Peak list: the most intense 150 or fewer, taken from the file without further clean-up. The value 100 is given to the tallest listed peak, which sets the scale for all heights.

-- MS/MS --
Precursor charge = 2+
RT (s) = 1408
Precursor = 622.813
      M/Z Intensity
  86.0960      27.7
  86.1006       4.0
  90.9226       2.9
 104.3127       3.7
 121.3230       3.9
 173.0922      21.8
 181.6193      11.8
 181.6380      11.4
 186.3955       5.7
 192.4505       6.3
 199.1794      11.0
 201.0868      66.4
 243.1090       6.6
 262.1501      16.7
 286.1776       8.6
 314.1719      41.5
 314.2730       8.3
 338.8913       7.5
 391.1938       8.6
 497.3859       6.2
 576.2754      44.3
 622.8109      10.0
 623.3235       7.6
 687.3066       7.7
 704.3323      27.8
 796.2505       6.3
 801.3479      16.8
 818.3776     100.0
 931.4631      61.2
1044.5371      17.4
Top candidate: AEIINQGQESR - 0.99
Calculated mass: 1243.6157 Da
Bond coverage: 7 of 10
Peptide ends: one end was not made by the enzyme
Peak assignments: y2 262.1501; y3 391.1938; y5 576.2754; y6 704.3323; y7 818.3776; y8 931.4631; y9 1044.5371; b2 201.0868; b3 314.1719; y6-NH3 687.3066; y7-NH3 801.3479; a2 173.0922; a3 286.1776; precursor 2+ 622.8109; NQ internal 243.1090; immonium L/I 86.0960

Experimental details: In terms of species, the sample is from Arabidopsis thaliana. Recorded for this sample: genotype: DCS1 overexpression (YFP tag); treatment: immunoprecipitation bait DCS1 (YFP tag). Protein digestion was performed with trypsin. Mass spectrometer Orbitrap Fusion, fragmentation HCD.